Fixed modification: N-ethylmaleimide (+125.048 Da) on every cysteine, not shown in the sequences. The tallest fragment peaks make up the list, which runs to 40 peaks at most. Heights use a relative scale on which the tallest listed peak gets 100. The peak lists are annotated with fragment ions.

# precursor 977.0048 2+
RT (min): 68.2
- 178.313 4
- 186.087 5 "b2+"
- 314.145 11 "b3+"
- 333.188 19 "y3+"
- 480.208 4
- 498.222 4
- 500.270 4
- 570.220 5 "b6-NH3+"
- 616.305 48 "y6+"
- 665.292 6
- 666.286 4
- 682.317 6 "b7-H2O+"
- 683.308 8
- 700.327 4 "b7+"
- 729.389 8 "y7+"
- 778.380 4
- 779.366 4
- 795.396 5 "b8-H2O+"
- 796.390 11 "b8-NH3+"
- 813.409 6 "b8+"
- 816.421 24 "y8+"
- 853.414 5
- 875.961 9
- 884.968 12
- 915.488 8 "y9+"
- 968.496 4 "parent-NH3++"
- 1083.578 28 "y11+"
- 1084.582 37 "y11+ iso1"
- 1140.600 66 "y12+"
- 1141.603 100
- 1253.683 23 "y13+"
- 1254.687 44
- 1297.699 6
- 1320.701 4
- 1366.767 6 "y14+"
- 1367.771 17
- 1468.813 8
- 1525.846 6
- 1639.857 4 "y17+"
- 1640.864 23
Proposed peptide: NAQDGTLLGPAVSLPADTGR - 0.99
Modifications: none
Formula: C82H137N25O30
Theoretical neutral mass: 1951.9963 Da
Precursor mass error: -0.7 ppm
Matched intensity: 54%
Backbone bonds with an ion: 11 of 19
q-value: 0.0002
Neutral mass: 1951.995 Da
Order taken from the database: N1-A2, D4-T6, P10-A11, P15-D17, T18-R20

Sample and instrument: The study covers Yarrowia lipolytica and Rhodotorula toruloides. Sample details: strain: IFO0880; material: cells; method: label-free data-dependent acquisition, Orbitrap Fusion Lumos. The sample was digested using trypsin. Fragmentation was done with HCD.